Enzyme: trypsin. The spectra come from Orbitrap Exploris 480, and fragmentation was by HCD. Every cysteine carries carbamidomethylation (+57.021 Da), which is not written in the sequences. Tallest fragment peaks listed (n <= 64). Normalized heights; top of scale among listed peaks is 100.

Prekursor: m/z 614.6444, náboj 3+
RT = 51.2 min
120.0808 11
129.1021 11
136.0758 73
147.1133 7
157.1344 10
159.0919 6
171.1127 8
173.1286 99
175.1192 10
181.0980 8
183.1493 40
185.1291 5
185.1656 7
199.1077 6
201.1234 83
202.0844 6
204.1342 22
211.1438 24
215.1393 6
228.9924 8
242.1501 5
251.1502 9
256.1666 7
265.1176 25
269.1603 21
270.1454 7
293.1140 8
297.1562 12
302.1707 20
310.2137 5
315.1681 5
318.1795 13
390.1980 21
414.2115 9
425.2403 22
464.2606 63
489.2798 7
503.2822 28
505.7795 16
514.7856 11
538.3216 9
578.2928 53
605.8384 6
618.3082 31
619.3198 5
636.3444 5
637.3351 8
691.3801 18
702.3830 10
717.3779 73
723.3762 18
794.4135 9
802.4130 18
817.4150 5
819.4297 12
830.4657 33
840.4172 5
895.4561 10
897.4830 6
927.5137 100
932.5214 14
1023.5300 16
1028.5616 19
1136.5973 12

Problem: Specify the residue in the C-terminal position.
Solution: Arginine, R.

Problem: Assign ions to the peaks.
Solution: [(175.1192, "y1 +R"), (489.2798, "y4 +NSL"), (636.3444, "y5 +F"), (723.3762, "y6 +S"), (794.4135, "y7 +A"), (895.4561, "y8 +T"), (1023.5300, "y9 +Q"), (1136.5973, "y10 +L"), (637.3351, "y11 2+ +H"), (293.1140, "b2 +YE"), (619.3198, "y5-NH3"), (265.1176, "a2"), (120.0808, "immonium F"), (136.0758, "immonium Y")]

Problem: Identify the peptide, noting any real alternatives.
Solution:
1) YEYLHLQTASFNSLR (prob. 0.99)
Probably mixed in: SLTPIVDIGEGK (2+), giving y1 147.1133, b2 201.1234, y2 204.1342, b3 302.1707, y4 390.1980, y5 503.2822, y6 618.3082, y7 717.3779, y8 830.4657, y9 927.5137, y10 1028.5616